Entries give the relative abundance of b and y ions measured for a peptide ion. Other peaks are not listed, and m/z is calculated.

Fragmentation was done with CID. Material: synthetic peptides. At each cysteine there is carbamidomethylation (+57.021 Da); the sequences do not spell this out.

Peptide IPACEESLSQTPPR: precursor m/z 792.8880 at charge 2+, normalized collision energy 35
```
736.346	1.000 [y13^2]
369.224	0.500 [y3]
685.363	0.390 [y6]
885.479	0.240 [y8]
1014.521	0.220 [y9]
470.272	0.200 [y4]
1374.632	0.180 [y12]
1143.564	0.170 [y10]
1216.551	0.170 [b11]
1303.595	0.130 [y11]
598.331	0.100 [y5]
700.297	0.090 [b6]
900.413	0.090 [b8]
1115.504	0.080 [b10]
571.254	0.060 [b5]
798.447	0.060 [y7]
272.172	0.030 [y2]
442.212	0.030 [b4]
282.181	0.020 [b3]
572.286	0.020 [y10^2]
652.301	0.020 [y11^2]
1471.685	0.020 [y13]
687.820	0.010 [y12^2]
```

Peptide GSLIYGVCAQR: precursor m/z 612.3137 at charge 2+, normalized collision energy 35
```
690.382	1.000 [b7]
853.398	0.920 [y7]
534.292	0.810 [b5]
371.229	0.220 [b4]
633.314	0.160 [y5]
483.745	0.140 [y8^2]
374.215	0.130 [y3]
258.145	0.120 [b3]
591.314	0.110 [b6]
303.178	0.100 [y2]
540.287	0.090 [y9^2]
966.483	0.090 [y8]
1049.508	0.090 [b10]
850.413	0.080 [b8]
921.450	0.080 [b9]
427.203	0.030 [y7^2]
175.119	0.020 [y1]
```

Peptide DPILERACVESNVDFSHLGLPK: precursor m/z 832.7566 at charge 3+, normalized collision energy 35
```
771.402	1.000 [y14^2]
1127.052	0.600 [b20^2]
1013.541	0.383 [y9]
1070.510	0.217 [b19^2]
751.446	0.167 [y7]
1112.610	0.167 [y10]
742.364	0.150 [b13^2]
1054.535	0.150 [b9]
898.515	0.117 [y8]
985.457	0.117 [b17^2]
1183.578	0.117 [b10]
657.346	0.100 [y12^2]
955.467	0.100 [b8]
1029.507	0.100 [y18^2]
1086.049	0.100 [y19^2]
635.808	0.083 [b11^2]
664.414	0.083 [y6]
799.878	0.083 [b14^2]
527.355	0.067 [y5]
724.399	0.067 [b6]
964.986	0.067 [y17^2]
1041.999	0.067 [b18^2]
1142.591	0.067 [y20^2]
1175.578	0.067 [b21^2]
507.274	0.050 [y9^2]
556.809	0.050 [y10^2]
592.292	0.050 [b10^2]
692.830	0.050 [b12^2]
721.867	0.050 [y13^2]
873.412	0.050 [b15^2]
886.935	0.050 [y16^2]
1226.653	0.050 [y11]
1313.685	0.050 [y12]
244.166	0.033 [y2]
326.171	0.033 [b3]
414.271	0.033 [y4]
439.255	0.033 [b4]
449.761	0.033 [y8^2]
478.237	0.033 [b8^2]
568.298	0.033 [b5]
613.830	0.033 [y11^2]
851.417	0.033 [y15^2]
916.928	0.033 [b16^2]
1270.610	0.033 [b11]
1384.653	0.033 [b12]
1483.721	0.033 [b13]
357.250	0.017 [y3]
1191.118	0.017 [y21^2]
1442.727	0.017 [y13]
1598.748	0.017 [b14]
```

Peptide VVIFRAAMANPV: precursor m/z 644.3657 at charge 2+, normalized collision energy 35
```
1073.592	1.000 [b10]
959.549	0.650 [b9]
215.139	0.480 [y2]
757.472	0.430 [b7]
888.512	0.420 [b8]
545.297	0.400 [y10^2]
329.182	0.280 [y3]
531.260	0.260 [y5]
585.826	0.160 [b11^2]
537.300	0.150 [b10^2]
400.219	0.130 [y4]
615.398	0.070 [b5]
1089.587	0.070 [y10]
312.228	0.060 [b3]
976.503	0.060 [y9]
602.297	0.050 [y6]
686.435	0.050 [b6]
594.832	0.040 [y11^2]
673.334	0.040 [y7]
829.435	0.040 [y8]
343.721	0.020 [b6^2]
199.144	0.010 [b2]
444.760	0.010 [b8^2]
459.297	0.010 [b4]
```

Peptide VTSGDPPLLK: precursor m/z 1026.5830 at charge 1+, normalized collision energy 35
```
567.386	1.000 [y5]
880.477	0.160 [b9]
767.393	0.060 [b8]
470.334	0.050 [y4]
826.467	0.020 [y8]
```

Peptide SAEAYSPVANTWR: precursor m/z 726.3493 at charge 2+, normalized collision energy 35
```
843.447	1.000 [y7]
930.479	0.949 [y8]
609.251	0.461 [b6]
1093.542	0.346 [y9]
647.326	0.308 [y5]
522.219	0.244 [b5]
1164.580	0.154 [y10]
359.156	0.115 [b4]
576.289	0.115 [y4]
462.246	0.103 [y3]
805.373	0.090 [b8]
876.410	0.090 [b9]
990.453	0.077 [b10]
288.119	0.064 [b3]
361.198	0.064 [y2]
582.793	0.051 [y10^2]
706.304	0.051 [b7]
1091.500	0.051 [b11]
682.833	0.038 [y12^2]
547.275	0.026 [y9^2]
746.394	0.026 [y6]
1277.580	0.026 [b12]
422.227	0.013 [y7^2]
465.743	0.013 [y8^2]
```

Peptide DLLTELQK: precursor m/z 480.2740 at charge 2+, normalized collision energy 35
```
731.430	1.000 [y6]
618.346	0.830 [y5]
229.118	0.500 [b2]
342.202	0.280 [b3]
517.298	0.110 [y4]
366.219	0.100 [y6^2]
443.250	0.080 [b4]
813.435	0.080 [b7]
388.255	0.030 [y3]
685.377	0.030 [b6]
147.113	0.020 [y1]
275.171	0.010 [y2]
572.293	0.010 [b5]
```

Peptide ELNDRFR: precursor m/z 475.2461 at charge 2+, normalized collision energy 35
```
410.725	1.000 [y6^2]
322.187	0.290 [y2]
388.190	0.190 [b6^2]
775.373	0.170 [b6]
175.119	0.130 [y1]
354.183	0.090 [y5^2]
628.305	0.070 [b5]
297.161	0.040 [y4^2]
478.288	0.040 [y3]
593.315	0.040 [y4]
707.358	0.040 [y5]
820.442	0.040 [y6]
243.134	0.030 [b2]
```

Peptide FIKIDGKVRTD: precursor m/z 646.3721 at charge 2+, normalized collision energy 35
```
516.296	1.000 [y9^2]
790.405	0.660 [y7]
903.489	0.640 [y8]
675.378	0.430 [y6]
579.853	0.300 [b10^2]
617.366	0.300 [b5]
502.339	0.280 [b4]
618.357	0.270 [y5]
1031.584	0.200 [y9]
490.262	0.130 [y4]
529.329	0.130 [b9^2]
572.838	0.130 [y10^2]
391.194	0.090 [y3]
389.255	0.070 [b3]
802.482	0.060 [b7]
261.160	0.040 [b2]
452.248	0.040 [y8^2]
901.551	0.040 [b8]
395.706	0.010 [y7^2]
674.387	0.010 [b6]
```

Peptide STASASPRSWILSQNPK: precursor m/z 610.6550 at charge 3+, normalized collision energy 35
```
821.439	1.000 [y15^2]
785.920	0.590 [y14^2]
706.886	0.510 [y12^2]
742.404	0.310 [y13^2]
573.299	0.300 [y5]
686.383	0.190 [y6]
663.370	0.130 [y11^2]
629.333	0.070 [b12^2]
400.237	0.050 [y7^2]
602.278	0.050 [b7]
799.467	0.050 [y7]
516.249	0.040 [b10^2]
793.900	0.040 [b15^2]
189.087	0.030 [b2]
343.695	0.030 [y6^2]
347.156	0.030 [b4]
418.193	0.030 [b5]
486.267	0.030 [y4]
505.225	0.030 [b6]
672.849	0.030 [b13^2]
736.878	0.020 [b14^2]
1031.490	0.020 [b10]
358.208	0.010 [y3]
493.277	0.010 [y8^2]
536.793	0.010 [y9^2]
758.379	0.010 [b8]
842.426	0.010 [b16^2]
1144.575	0.010 [b11]
```

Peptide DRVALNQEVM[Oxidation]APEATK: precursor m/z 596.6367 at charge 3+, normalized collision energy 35
```
763.365	1.000 [y7]
513.272	0.690 [b9^2]
463.738	0.420 [b8^2]
586.790	0.400 [b10^2]
616.330	0.380 [y6]
862.434	0.360 [y8]
545.293	0.350 [y5]
431.721	0.250 [y8^2]
622.309	0.250 [b11^2]
926.469	0.250 [b8]
821.399	0.210 [b15^2]
617.293	0.190 [y11^2]
555.325	0.170 [b5]
560.271	0.160 [y10^2]
770.875	0.150 [b14^2]
382.186	0.140 [y7^2]
669.368	0.140 [b6]
399.217	0.100 [b7^2]
442.241	0.100 [b4]
797.426	0.090 [b7]
991.477	0.090 [y9]
670.835	0.070 [b12^2]
496.242	0.060 [y9^2]
735.356	0.060 [b13^2]
1025.537	0.060 [b9]
673.835	0.050 [y12^2]
248.160	0.040 [y2]
319.198	0.030 [y3]
335.188	0.030 [b6^2]
448.240	0.030 [y4]
272.135	0.020 [b2]
273.150	0.020 [y5^2]
371.204	0.020 [b3]
758.887	0.020 [y14^2]
1243.610	0.010 [b11]
```

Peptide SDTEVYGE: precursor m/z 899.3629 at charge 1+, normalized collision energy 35
```
695.288	1.000 [b6]
532.225	0.600 [b5]
752.310	0.370 [b7]
433.157	0.080 [b4]
467.214	0.080 [y4]
697.304	0.060 [y6]
596.256	0.050 [y5]
368.145	0.030 [y3]
304.114	0.020 [b3]
```